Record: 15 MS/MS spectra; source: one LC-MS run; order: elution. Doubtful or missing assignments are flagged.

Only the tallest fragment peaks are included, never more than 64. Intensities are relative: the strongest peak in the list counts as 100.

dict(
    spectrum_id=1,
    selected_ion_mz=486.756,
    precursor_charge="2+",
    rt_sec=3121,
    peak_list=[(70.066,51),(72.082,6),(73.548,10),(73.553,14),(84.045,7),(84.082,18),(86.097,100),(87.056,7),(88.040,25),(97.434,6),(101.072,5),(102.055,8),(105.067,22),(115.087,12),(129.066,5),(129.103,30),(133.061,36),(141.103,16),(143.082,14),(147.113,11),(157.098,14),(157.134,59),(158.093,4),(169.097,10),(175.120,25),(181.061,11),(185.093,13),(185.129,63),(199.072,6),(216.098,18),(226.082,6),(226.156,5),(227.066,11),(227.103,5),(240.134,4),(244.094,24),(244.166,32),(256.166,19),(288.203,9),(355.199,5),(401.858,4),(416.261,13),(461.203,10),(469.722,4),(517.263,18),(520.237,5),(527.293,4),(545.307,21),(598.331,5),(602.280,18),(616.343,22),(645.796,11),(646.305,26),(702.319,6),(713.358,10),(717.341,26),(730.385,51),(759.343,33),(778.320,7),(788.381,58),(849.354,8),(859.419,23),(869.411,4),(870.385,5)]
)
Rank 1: LAAAEGSEPK
P(correct): 0.99
Competing matches: none close
Peak annotations: P immonium 70.066; E-H2O immonium 84.045; K-NH3 immonium 84.082; L/I immonium 86.097; E immonium 102.055; internal AA-CO 115.087; y1-H2O 129.103; internal AA 143.082; y1 147.113; a2 157.134; b2 185.129; y2-H2O 226.156; internal EP 227.103; y2 244.166; b3 256.166; y3-H2O 355.199; y5 517.263; y6 646.305; y7 717.341; y8 788.381; y9 859.419

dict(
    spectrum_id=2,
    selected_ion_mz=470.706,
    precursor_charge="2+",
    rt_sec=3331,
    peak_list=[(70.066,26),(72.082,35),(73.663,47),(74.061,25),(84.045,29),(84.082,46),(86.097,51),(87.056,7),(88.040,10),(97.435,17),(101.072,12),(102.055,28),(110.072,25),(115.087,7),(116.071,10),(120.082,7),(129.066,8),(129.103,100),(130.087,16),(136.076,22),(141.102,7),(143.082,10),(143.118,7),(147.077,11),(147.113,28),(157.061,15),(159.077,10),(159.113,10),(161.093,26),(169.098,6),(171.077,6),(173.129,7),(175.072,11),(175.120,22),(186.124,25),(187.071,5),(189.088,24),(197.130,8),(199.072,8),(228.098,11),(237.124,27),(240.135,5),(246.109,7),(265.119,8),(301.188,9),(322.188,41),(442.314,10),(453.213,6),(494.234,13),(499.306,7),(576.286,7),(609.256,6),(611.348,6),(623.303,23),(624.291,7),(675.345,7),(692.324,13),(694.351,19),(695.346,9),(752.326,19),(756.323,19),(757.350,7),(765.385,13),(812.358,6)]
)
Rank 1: TSEEGDFR
P(correct): 0.95
Competing matches: none close
Peak annotations: a1 74.061; E-H2O immonium 84.045; D immonium 88.040; E immonium 102.055; F immonium 120.082; a2 161.093; b2-H2O 171.077; y1 175.120; b2 189.088; y2 322.188; y4 494.234; y6 752.326

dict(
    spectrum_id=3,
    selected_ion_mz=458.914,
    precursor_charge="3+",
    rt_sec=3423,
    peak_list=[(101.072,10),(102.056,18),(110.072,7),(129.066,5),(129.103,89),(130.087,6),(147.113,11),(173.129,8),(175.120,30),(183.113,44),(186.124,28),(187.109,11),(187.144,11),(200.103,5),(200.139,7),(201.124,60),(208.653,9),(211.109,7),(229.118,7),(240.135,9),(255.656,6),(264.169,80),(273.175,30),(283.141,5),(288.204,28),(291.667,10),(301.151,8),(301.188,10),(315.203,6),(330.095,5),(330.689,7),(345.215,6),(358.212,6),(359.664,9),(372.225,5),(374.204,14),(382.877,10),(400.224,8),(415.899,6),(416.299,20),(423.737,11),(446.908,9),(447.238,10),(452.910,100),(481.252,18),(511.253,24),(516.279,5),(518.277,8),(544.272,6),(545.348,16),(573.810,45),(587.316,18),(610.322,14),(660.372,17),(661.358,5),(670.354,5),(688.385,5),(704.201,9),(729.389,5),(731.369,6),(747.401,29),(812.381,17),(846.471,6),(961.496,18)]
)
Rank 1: EVGKDVSDEKLR
P(correct): 0.99
Competing matches: none close
Peak annotations: a1 102.056; y1 175.120; internal GK 186.124; internal VS 187.109; y3-NH3++ 200.139; a2 201.124; y3++ 208.653; b2-H2O 211.109; b2 229.118; y4-H2O++ 264.169; y4++ 273.175; y2 288.204; internal GKD 301.151; y5++ 330.689; y6++ 374.204; y10+++ 382.877; y11+++ 415.899; y3 416.299; y7++ 423.737; parent-H2O+++ 452.910; y8++ 481.252; b5-H2O 511.253; b10++ 544.272; y10++ 573.810; b6-H2O 610.322; y5 660.372; y6-H2O 729.389; y6 747.401; b8-H2O 812.381; y7 846.471; y8 961.496

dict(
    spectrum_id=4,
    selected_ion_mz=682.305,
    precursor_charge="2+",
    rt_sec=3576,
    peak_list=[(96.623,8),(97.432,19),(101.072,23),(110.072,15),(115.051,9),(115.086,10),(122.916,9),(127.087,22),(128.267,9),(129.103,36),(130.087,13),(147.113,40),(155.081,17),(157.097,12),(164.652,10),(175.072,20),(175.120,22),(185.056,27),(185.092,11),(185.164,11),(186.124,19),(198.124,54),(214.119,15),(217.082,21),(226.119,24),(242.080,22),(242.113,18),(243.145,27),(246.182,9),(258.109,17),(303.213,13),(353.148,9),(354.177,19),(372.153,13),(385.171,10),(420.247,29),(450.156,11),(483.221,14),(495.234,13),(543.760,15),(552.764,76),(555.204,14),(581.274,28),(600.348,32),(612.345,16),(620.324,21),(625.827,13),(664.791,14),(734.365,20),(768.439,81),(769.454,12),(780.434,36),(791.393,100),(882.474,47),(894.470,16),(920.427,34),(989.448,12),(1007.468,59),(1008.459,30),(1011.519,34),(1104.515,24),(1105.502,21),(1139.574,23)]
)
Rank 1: DSGPSEGNAESSVK
P(correct): 0.99
Competing matches: none close
Peak annotations: y1-H2O 129.103; y1-NH3 130.087; y1 147.113; a2 175.072; b2-H2O 185.056; b3-H2O 242.080; internal SGP 242.113; y2 246.182; internal EGNA 372.153; y4 420.247; y10-H2O++ 495.234; y11-H2O++ 543.760; y11++ 552.764; b6-H2O 555.204; y12++ 581.274; y6 620.324; y7 734.365; y8 791.393; y9 920.427; y10-H2O 989.448; y10 1007.468; y11 1104.515

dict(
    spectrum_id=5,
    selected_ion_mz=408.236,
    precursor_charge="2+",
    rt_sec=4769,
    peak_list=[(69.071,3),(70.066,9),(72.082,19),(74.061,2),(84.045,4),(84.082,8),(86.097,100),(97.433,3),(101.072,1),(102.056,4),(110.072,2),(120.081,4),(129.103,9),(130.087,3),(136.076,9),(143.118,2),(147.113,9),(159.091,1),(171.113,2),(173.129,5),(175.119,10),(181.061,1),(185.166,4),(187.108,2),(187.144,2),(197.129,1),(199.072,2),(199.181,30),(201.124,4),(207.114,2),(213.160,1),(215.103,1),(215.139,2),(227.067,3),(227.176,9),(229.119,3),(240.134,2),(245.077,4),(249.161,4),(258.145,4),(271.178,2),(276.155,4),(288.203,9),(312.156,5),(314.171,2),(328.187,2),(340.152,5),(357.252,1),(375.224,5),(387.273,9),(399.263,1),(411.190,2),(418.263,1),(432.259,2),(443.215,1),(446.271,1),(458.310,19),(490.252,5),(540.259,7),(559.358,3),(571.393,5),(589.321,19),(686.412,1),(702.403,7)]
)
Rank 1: EDIAVIR
P(correct): 0.99
Competing matches: none close
Peak annotations: V immonium 72.082; E-H2O immonium 84.045; L/I immonium 86.097; a1 102.056; internal AV-CO 143.118; internal AV 171.113; y1 175.119; internal VI-CO 185.166; internal DI-CO 201.124; internal VI 213.160; b2-H2O 227.067; internal DI 229.119; b2 245.077; y2-NH3 271.178; y2 288.203; b3-H2O 340.152; y3 387.273; b4-H2O 411.190; y4 458.310; y5 571.393
Likely interfering peptide: ILVDVEK, charge 2, m/z 408.25; its peaks: y1 147.113; b2 227.176; y2 276.155; y3 375.224; y4 490.252; y5 589.321; y6 702.403

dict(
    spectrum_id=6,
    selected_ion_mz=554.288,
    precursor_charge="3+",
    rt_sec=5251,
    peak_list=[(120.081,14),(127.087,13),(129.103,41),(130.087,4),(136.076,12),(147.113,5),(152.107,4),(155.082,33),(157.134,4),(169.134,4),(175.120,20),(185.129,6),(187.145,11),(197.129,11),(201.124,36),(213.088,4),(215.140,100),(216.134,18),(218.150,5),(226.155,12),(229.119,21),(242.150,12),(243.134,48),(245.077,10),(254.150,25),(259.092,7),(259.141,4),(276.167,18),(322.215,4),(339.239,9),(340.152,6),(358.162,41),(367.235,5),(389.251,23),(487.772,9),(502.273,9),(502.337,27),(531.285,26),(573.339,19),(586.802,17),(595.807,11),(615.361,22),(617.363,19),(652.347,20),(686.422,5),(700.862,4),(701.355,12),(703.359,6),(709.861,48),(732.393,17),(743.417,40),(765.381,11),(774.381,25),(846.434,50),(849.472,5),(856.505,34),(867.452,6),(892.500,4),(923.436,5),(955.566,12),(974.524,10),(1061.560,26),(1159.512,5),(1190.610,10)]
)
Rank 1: LEDLESKNDDLLTR
P(correct): 0.99
Competing matches: none close
Peak annotations: y1 175.120; internal DL-CO 201.124; a2 215.140; internal SK 216.134; internal DL 229.119; b2 243.134; internal ED 245.077; y2-NH3 259.141; y2 276.167; b3-H2O 340.152; b3 358.162; y3 389.251; y8++ 487.772; y4 502.337; y9++ 531.285; y10-H2O++ 586.802; y10++ 595.807; y5 617.363; y11++ 652.347; y12-H2O++ 700.862; y12-NH3++ 701.355; y12++ 709.861; y6 732.393; y13-H2O++ 765.381; y13++ 774.381; y7 846.434; y8 974.524; y9 1061.560; b10 1159.512; y10 1190.610

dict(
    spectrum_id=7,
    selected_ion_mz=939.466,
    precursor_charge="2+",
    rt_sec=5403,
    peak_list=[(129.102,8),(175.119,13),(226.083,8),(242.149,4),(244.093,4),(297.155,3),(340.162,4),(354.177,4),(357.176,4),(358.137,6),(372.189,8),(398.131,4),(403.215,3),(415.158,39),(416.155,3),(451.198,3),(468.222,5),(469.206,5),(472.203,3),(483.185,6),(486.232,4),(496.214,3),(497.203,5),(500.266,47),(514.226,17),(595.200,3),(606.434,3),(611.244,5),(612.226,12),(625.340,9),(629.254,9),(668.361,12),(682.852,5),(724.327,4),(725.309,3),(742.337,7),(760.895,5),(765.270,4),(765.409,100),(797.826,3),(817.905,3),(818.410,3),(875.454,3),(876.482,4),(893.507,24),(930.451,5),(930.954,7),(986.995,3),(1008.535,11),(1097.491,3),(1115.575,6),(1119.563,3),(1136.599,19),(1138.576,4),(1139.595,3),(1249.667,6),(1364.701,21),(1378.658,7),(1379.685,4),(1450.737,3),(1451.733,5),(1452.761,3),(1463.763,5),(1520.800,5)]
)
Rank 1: [+42.0106]-SNNGVDIQDKPPAPPMR
P(correct): 0.99
Competing matches: none close
Peak annotations: y1 175.119; b2-H2O 226.083; internal IQ 242.149; b2 244.093; internal DIQ 357.176; b3 358.137; internal QDK 372.189; b4-NH3 398.131; y3 403.215; b4 415.158; internal DIQD 472.203; a5 486.232; b5-H2O 496.214; b5-NH3 497.203; y4 500.266; b5 514.226; b6-H2O 611.244; b6-NH3 612.226; y11++ 625.340; b6 629.254; y6 668.361; y12++ 682.852; b7-H2O 724.327; b7-NH3 725.309; b7 742.337; y14++ 760.895; y7 765.409; y15++ 817.905; y15++ isotope 818.410; y8-NH3 876.482; y8 893.507; parent-H2O++ 930.451; parent-NH3++ 930.954; y9 1008.535; y10-NH3 1119.563; y10 1136.599; y11 1249.667; y12 1364.701; b13 1378.658; y13 1463.763; y14 1520.800

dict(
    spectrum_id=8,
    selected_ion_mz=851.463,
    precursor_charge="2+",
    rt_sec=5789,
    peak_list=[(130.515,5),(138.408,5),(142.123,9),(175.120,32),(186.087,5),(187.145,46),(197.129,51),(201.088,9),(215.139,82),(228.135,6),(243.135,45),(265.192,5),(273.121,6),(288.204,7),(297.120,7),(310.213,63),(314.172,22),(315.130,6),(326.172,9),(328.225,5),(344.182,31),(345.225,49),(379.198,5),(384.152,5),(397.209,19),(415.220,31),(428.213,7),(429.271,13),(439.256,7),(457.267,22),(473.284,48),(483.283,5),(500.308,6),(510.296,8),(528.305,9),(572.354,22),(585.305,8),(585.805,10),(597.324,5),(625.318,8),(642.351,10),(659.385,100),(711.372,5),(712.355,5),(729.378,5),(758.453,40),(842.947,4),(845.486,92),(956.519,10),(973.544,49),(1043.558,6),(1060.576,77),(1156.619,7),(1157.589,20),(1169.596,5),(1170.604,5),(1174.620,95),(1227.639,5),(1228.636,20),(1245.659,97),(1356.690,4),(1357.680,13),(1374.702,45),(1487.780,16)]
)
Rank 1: ITLEANSQSVSVQGIR
P(correct): 0.99
Competing matches: none close
Peak annotations: y1 175.120; internal AN 186.087; a2 187.145; b2-H2O 197.129; internal EA 201.088; b2 215.139; internal VQ 228.135; internal LE 243.135; internal ANS 273.121; y2 288.204; internal EAN-H2O 297.120; b3-H2O 310.213; internal LEA 314.172; internal EAN 315.130; internal TLE-H2O 326.172; b3 328.225; internal TLE 344.182; y3 345.225; internal TLEA 415.220; internal LEAN 428.213; a4 429.271; b4-H2O 439.256; b4 457.267; y4 473.284; a5 500.308; b5-H2O 510.296; b5 528.305; y5 572.354; b6-NH3 625.318; b6 642.351; y6 659.385; b7-H2O 711.372; b7-NH3 712.355; b7 729.378; y7 758.453; parent-NH3++ 842.947; y8 845.486; y9-NH3 956.519; y9 973.544; y10-NH3 1043.558; y10 1060.576; y11-H2O 1156.619; y11-NH3 1157.589; y11 1174.620; y12-H2O 1227.639; y12-NH3 1228.636; y12 1245.659; y13-H2O 1356.690; y13 1374.702; y14 1487.780

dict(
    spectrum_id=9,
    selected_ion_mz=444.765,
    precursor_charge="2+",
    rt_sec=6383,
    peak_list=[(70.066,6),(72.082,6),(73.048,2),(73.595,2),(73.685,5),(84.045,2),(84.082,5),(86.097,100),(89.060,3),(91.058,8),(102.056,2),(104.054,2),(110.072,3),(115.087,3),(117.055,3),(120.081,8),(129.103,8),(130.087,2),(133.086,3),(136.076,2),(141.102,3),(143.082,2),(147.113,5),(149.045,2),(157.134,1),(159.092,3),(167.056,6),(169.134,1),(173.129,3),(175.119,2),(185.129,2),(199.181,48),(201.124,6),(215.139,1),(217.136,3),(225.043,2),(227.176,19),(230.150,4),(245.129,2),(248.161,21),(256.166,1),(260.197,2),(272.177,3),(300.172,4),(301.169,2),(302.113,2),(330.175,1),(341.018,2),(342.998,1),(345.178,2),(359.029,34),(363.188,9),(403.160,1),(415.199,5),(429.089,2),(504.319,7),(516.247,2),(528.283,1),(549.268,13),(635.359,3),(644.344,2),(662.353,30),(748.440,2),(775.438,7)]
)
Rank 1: LLLWDTK
P(correct): 0.98
Competing matches: none close
Peak annotations: K-NH3 immonium 84.082; L/I immonium 86.097; y1-H2O 129.103; y1-NH3 130.087; y1 147.113; W immonium 159.092; a2 199.181; b2 227.176; y2-H2O 230.150; y2 248.161; internal LW-CO 272.177; internal LW 300.172; internal WD 302.113; y3-H2O 345.178; y3 363.188; internal WDT 403.160; internal LWD 415.199; internal LWDT 516.247; internal LLWD 528.283; y4 549.268; y5-H2O 644.344; y5 662.353; y6 775.438

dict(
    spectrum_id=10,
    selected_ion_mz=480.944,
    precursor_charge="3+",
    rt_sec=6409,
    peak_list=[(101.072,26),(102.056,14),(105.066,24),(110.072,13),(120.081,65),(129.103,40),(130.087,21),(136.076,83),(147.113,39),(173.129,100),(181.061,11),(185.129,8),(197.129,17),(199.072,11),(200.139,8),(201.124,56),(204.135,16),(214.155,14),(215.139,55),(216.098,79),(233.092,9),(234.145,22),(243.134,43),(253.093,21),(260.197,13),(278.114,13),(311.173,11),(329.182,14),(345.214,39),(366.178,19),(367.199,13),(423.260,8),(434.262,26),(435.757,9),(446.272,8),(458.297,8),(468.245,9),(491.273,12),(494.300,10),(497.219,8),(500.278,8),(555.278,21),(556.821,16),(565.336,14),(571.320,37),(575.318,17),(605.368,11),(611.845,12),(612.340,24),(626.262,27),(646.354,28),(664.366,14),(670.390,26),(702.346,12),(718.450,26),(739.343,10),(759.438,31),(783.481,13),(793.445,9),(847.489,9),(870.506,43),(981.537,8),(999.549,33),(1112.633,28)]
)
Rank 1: ISQLESLVHSLSK
P(correct): 0.99
Competing matches: none close
Peak annotations: Q immonium 101.072; E immonium 102.056; H immonium 110.072; y1-H2O 129.103; y1-NH3 130.087; y1 147.113; a2 173.129; b2 201.124; y2 234.145; b3-H2O 311.173; b3 329.182; y4 434.262; y8++ 435.757; y9-H2O++ 491.273; y9++ 500.278; y10++ 556.821; y5 571.320; y11-H2O++ 611.845; y11-NH3++ 612.340; y12++ 664.366; y6 670.390; y7 783.481; y9-H2O 981.537; y9 999.549; y10 1112.633

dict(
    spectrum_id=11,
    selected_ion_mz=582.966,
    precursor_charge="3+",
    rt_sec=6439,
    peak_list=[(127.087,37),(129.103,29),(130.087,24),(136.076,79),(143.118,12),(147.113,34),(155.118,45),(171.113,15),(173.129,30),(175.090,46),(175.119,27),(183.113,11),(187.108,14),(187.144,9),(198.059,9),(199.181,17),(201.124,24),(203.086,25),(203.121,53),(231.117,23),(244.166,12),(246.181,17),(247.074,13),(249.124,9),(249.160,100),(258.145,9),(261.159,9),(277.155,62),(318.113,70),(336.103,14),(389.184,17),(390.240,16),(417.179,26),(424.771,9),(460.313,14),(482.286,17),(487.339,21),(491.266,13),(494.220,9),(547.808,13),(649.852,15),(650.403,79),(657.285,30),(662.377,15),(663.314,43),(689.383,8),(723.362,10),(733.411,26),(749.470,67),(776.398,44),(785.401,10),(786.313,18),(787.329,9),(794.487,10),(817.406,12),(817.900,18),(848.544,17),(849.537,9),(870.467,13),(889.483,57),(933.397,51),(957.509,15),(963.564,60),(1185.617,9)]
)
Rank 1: LGMM[+15.9949]IDLSHASDTLVK
P(correct): 0.65
Competing matches: LGM[+15.9949]MIDLSHASDTLVK (0.25)
Too few site-determining ions to place the modification firmly.
Peak annotations, taking the likeliest candidate: y1-H2O 129.103; y1-NH3 130.087; a2 143.118; y1 147.113; b2 171.113; y2 246.181; y4 460.313; y12++ 649.852; y6 662.377; y13++ 723.362; y7 733.411; y15-CH4SO++ 785.401; y15++ 817.406; y8 870.467; y9 957.509; y11 1185.617

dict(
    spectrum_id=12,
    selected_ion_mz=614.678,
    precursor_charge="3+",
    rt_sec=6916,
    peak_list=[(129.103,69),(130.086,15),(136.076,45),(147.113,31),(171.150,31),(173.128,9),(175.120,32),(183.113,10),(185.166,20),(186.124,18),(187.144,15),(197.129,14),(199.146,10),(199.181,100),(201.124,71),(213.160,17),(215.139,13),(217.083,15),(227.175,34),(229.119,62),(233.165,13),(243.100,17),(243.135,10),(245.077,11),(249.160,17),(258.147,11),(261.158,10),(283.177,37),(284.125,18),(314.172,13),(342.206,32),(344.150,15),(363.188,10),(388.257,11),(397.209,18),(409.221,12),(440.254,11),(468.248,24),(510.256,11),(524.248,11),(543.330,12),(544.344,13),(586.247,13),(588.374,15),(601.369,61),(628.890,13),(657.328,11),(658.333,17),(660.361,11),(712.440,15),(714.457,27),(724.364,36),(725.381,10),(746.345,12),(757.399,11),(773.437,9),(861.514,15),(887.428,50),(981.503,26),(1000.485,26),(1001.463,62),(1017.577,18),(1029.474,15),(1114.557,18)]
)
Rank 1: [+42.0106]-AETNQPGKIFIGGLNIK
P(correct): 0.99
Competing matches: none close
Peak annotations: y1-H2O 129.103; y1-NH3 130.086; y1 147.113; b2 243.100; b3 344.150; y10-NH3++ 543.330; y5 544.344; b5 586.247; y6 601.369; y12++ 628.890; y7 714.457; y8 861.514; b9 981.503
Likely interfering peptide: LLDEVFFSEK, charge 2, m/z 613.82; its peaks: b2 227.175; b3 342.206; y3 363.188; y4 510.256; y5 657.328

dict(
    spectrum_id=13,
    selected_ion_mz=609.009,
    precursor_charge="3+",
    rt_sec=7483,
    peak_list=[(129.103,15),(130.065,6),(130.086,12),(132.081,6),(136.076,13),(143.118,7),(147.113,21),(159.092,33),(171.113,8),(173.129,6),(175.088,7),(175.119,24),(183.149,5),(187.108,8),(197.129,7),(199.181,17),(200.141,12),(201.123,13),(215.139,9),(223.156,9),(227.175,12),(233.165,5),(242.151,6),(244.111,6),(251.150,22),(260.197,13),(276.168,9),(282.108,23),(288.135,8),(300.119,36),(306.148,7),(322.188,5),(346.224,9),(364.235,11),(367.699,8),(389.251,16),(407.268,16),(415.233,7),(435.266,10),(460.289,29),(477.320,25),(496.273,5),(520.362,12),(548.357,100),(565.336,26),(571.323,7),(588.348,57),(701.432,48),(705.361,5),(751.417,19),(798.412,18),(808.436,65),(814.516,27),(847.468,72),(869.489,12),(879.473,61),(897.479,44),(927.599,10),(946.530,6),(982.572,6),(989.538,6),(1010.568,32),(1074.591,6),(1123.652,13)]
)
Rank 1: HLLLAPSDVAGWGTFIK
P(correct): 0.99
Competing matches: none close
Peak annotations: y1-H2O 129.103; y1-NH3 130.086; internal VA-CO 143.118; y1 147.113; W immonium 159.092; internal VA 171.113; internal LL-CO 199.181; a2 223.156; internal LL 227.175; internal GW 244.111; b2 251.150; y2 260.197; internal PSD-H2O 282.108; internal GTF-H2O 288.135; internal PSD 300.119; internal GTF 306.148; b3-H2O 346.224; b3 364.235; y6-NH3++ 367.699; y3 407.268; b8-H2O++ 415.233; b4 477.320; a5 520.362; b5 548.357; y5 565.336; y6 751.417; y7 808.436; b8 847.468; y8 879.473; b9 946.530; b11 1074.591
Likely interfering peptide: EIIRNDGVLLLQALTR, charge 3, m/z 608.70; its peaks: y1 175.119; y2 276.168; y3 389.251; y4 460.289; y5 588.348; y6 701.432; b7 798.412; y7 814.516; b8 897.479; y8 927.599; b9 1010.568; b10 1123.652

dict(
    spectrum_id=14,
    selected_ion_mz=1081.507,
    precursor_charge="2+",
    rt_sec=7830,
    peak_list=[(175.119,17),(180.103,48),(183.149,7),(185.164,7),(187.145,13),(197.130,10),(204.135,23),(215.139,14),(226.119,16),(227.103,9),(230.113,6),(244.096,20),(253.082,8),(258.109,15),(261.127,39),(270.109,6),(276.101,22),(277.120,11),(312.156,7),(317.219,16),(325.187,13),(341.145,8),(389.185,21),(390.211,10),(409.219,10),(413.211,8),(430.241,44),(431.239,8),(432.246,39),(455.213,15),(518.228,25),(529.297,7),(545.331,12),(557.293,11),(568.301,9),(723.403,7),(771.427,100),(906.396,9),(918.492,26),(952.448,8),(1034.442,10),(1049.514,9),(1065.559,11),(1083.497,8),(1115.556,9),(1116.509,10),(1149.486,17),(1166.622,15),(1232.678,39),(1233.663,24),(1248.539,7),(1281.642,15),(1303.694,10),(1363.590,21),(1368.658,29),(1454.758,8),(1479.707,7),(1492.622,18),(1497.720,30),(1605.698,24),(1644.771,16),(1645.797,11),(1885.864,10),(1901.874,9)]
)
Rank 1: IM[+15.9949]QEFESDTFFPEIDLGK
P(correct): 0.99
Competing matches: none close
Peak annotations: b2-CH4SO 197.130; y2 204.135; internal PE 227.103; internal QE-CO 230.113; internal QE 258.109; b2 261.127; internal M[+15.9949]Q 276.101; internal EF 277.120; y3 317.219; b3-CH4SO 325.187; b3 389.185; y4 432.246; internal PEID 455.213; b4 518.228; y5 545.331; internal PEIDL 568.301; y7 771.427; y8 918.492; y9 1065.559; y10 1166.622; y11 1281.642; y12 1368.658; y13-H2O 1479.707; y13 1497.720; y14 1644.771; y16 1901.874

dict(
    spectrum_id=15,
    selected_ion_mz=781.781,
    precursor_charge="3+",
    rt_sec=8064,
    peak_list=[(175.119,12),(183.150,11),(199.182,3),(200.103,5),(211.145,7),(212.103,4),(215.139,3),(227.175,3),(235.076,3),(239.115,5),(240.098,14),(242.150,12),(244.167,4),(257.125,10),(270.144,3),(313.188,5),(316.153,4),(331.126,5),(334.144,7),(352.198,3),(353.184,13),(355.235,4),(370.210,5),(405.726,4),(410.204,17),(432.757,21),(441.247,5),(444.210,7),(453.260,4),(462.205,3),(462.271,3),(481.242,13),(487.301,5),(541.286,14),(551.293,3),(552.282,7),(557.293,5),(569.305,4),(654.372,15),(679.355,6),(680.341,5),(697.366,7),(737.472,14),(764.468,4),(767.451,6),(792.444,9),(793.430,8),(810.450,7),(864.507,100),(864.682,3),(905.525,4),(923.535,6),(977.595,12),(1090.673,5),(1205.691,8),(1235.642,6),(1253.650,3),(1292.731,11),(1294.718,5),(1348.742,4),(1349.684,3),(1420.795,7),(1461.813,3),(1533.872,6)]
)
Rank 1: QQLGAAQILQSDLLPILTQHR
P(correct): 0.99
Competing matches: none close
Peak annotations: y1 175.119; internal LP-CO 183.150; internal IL-CO 199.182; internal AQ 200.103; internal LP 211.145; internal LT 215.139; internal IL 227.175; b2-H2O 239.115; b2-NH3 240.098; internal QL 242.150; b2 257.125; internal AQI 313.188; internal SDL 316.153; internal QSD 331.126; b3-H2O 352.198; b3-NH3 353.184; internal QIL 355.235; b3 370.210; b4-NH3 410.204; y7++ 432.757; internal LQSD 444.210; b5-NH3 481.242; y4 541.286; b6-H2O 551.293; b6-NH3 552.282; b6 569.305; y5 654.372; b7-H2O 679.355; b7-NH3 680.341; b7 697.366; y6 767.451; b8-H2O 792.444; b8-NH3 793.430; b8 810.450; y7 864.507; b9-H2O 905.525; b9 923.535; y8 977.595; y9 1090.673; y10 1205.691; b12-H2O 1235.642; b12 1253.650; y11 1292.731; y12 1420.795; b14-H2O 1461.813; y13 1533.872

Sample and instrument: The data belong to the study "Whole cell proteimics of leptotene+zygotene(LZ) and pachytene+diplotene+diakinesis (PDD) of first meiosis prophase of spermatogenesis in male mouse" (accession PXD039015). The sample is from Mus musculus. Protein cleavage by trypsin. Instrument and fragmentation method: Q Exactive Plus, HCD.